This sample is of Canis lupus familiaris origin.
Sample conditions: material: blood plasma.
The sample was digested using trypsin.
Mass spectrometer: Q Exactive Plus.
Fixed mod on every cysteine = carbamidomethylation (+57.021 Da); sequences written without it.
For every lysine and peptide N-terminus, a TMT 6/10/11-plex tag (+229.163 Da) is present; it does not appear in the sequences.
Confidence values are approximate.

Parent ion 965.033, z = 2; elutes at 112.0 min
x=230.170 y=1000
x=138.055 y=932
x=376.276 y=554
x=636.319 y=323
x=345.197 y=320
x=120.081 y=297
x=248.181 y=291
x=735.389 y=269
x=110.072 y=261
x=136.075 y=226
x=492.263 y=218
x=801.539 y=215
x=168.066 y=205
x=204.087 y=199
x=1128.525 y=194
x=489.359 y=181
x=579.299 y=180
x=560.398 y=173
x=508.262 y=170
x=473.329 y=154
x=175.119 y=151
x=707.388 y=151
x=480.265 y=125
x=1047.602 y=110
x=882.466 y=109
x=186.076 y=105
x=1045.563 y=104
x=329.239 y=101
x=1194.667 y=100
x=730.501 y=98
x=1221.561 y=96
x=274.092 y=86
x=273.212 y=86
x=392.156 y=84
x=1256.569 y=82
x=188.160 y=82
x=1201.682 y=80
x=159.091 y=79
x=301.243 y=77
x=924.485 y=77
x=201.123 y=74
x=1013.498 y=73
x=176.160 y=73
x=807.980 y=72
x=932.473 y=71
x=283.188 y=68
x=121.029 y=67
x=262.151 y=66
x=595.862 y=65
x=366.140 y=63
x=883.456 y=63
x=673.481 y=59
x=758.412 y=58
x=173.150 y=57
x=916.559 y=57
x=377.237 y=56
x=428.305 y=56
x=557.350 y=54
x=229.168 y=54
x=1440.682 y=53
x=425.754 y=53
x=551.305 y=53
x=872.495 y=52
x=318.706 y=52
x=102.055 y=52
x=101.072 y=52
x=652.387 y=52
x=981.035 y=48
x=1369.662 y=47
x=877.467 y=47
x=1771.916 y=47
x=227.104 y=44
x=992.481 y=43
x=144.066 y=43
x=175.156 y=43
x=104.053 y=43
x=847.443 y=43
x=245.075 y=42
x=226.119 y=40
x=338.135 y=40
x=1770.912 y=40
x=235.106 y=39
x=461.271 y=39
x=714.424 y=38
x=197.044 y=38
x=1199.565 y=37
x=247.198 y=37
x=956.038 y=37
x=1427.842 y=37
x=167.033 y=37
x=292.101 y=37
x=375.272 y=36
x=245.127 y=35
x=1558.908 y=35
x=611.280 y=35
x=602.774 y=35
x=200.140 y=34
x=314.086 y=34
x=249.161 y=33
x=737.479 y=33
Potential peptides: {"DYAGVFMDAGLALK": "high"}
Modifications: only the fixed ones
Molecular formula: C83[13C]8H143N17[15N]2O24S
Calculated monoisotopic mass: 1928.0483 Da
Bond coverage: 13 of 13
Taxon: Canis lupus
Observed mass: 1928.051 Da
Order not shown by the fragments: none
Peak annotations: 104.053: imm(M), 120.081: imm(F), 136.075: imm(Y), 230.170: cleaved tag, 345.197: b(1), 376.276: y(1), 480.265: a(2), 489.359: y(2), 508.262: b(2), 551.305: a(3), 560.398: y(3), 579.299: b(3), 636.319: b(4), 673.481: y(4), 707.388: a(5), 730.501: y(5), 735.389: b(5), 801.539: y(6), 882.466: b(6), 916.559: y(7), 956.038: prec-H2O 2+, 1013.498: b(7), 1047.602: y(8), 1128.525: b(8), 1194.667: y(9), 1199.565: b(9), 1256.569: b(10), 1369.662: b(11), 1440.682: b(12)